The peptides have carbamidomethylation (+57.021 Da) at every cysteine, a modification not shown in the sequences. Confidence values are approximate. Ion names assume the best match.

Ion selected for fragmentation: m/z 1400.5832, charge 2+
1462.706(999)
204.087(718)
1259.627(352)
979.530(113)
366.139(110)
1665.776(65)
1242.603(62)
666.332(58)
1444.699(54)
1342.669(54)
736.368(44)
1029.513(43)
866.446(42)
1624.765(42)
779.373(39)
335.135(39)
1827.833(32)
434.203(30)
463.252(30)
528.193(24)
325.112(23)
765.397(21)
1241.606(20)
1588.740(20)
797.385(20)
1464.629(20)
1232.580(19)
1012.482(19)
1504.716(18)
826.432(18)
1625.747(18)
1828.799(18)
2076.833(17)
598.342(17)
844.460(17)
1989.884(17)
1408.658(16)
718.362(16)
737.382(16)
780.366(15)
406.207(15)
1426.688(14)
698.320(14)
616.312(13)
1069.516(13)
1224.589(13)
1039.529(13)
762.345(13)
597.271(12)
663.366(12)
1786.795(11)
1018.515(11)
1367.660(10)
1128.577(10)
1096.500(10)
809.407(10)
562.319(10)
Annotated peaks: ox HexNAc (204.087), b3+ (335.135), ox HexHexNAc (366.139), a4+ (406.207), b4+ (434.203), y4+ (463.252), ox Hex2HexNAc (528.193), y5+ (562.319), b5+ (597.271), y6+ (663.366), b6+ (698.320), b7-H2O+ (779.373), b7-NH3+ (780.366), b7+ (797.385), y7-NH3+ (809.407), y7+ (826.432), b9+ (1012.482), y9+ (1039.529), b10-NH3+ (1096.500), Y0+ (1259.627), Y1+ (1462.706), Y2+ (1665.776), Y3+ (1827.833), Y4+ (1989.884)
Likeliest peptide: GYNVYTVN(HexNAc2Hex7)TTK
Conf.: 90%
Elemental formula: C114H182N16O64
Theoretical neutral mass: 2799.1479 Da
Precursor mass error: +1.4 ppm
Intensity explained: 74%
Backbone bonds with an ion: 7 of 10

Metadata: Organism of origin: Trichuris suis. Peptides were produced with trypsin as the protease. Source instrument: Q Exactive.